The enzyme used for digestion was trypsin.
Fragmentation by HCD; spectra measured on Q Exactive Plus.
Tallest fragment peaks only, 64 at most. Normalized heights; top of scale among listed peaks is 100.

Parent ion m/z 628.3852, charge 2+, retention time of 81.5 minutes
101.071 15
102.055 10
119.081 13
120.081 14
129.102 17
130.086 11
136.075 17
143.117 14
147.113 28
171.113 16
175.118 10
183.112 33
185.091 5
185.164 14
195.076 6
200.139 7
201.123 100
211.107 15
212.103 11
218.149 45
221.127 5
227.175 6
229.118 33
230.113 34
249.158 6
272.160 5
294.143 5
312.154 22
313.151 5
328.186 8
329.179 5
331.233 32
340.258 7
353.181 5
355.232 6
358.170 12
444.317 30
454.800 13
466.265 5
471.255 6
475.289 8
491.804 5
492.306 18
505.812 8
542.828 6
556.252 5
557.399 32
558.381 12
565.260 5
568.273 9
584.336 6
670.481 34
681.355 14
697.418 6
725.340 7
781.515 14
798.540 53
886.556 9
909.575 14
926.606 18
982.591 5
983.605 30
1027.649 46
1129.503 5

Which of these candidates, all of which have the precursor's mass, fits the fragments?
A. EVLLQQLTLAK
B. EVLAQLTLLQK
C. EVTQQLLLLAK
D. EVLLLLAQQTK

Candidate C, EVTQQLLLLAK.

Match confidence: 99%
Explained peaks: [(101.071, "immonium Q"), (102.055, "a1"), (129.102, "y1-H2O"), (130.086, "y1-NH3"), (147.113, "y1"), (200.139, "y2-H2O"), (201.123, "a2"), (211.107, "b2-H2O"), (212.103, "internal TQ-H2O"), (218.149, "y2"), (227.175, "internal LL"), (229.118, "b2"), (230.113, "internal TQ"), (312.154, "b3-H2O"), (329.179, "internal VTQ"), (331.233, "y3"), (340.258, "internal LLL"), (355.232, "internal QLL"), (358.170, "internal TQQ"), (444.317, "y4"), (471.255, "internal TQQL"), (505.812, "y9-NH3++"), (557.399, "y5"), (568.273, "b5-H2O"), (670.481, "y6"), (681.355, "b6-H2O"), (781.515, "y7-NH3"), (798.540, "y7"), (909.575, "y8-NH3"), (926.606, "y8"), (1027.649, "y9")]